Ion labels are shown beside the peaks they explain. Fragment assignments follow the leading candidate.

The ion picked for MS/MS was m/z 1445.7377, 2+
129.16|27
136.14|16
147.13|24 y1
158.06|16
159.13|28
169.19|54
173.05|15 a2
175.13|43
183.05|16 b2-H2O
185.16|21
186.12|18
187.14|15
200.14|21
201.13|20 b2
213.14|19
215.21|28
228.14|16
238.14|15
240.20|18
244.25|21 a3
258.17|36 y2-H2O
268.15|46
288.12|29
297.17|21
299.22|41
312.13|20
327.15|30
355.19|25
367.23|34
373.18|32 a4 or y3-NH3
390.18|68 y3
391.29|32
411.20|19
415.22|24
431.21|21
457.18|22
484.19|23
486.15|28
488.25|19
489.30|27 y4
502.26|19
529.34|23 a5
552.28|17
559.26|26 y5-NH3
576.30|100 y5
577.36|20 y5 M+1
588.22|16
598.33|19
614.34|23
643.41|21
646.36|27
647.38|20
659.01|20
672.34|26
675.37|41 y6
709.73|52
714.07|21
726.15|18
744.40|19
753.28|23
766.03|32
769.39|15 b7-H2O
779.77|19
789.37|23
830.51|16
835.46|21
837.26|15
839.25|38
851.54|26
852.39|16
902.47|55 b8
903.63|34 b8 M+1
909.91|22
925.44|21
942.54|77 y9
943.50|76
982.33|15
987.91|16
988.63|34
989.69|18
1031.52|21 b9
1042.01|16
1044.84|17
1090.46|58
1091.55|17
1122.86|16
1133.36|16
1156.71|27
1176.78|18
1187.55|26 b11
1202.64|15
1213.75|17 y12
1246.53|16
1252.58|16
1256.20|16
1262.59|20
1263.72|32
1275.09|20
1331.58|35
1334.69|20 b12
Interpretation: VTAERETDEGVFTLEASLPAVVSVNEK
Conf.: almost certain
Molecular formula: C125H204N32O46 | Explained intensity: 28% | Protein match: Electron transfer flavoprotein subunit beta (etfB, I7G6A9)

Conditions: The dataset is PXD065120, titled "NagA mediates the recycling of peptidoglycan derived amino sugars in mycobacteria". Biological source: Mycolicibacterium smegmatis. Sample conditions: material: whole cells; medium: Middlebrook 7H9; time: mid-exponential phase (OD600 0.8); genotype: wild type. Protein digestion was performed with trypsin. Instrument used: Orbitrap Fusion. Fragment tolerance: 0.5 m/z.